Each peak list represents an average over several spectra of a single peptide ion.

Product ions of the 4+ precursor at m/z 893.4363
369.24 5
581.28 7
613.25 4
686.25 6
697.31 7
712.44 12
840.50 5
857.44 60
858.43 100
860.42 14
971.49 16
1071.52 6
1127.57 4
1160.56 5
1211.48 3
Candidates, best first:
1. EANNLGIPVFAIVDTNSDPDGVDFVIPGN(+0.98)DDAIR: 55%
Annotated peaks:
858.43  y8
971.49  y9 +I
712.44  b7
686.25  y6-H2O
840.50  y8-H2O
581.28  b6-H2O

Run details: The material is from Escherichia coli. The fragmentation method was HCD. MS2 resolution: low (0.5 m/z tolerance).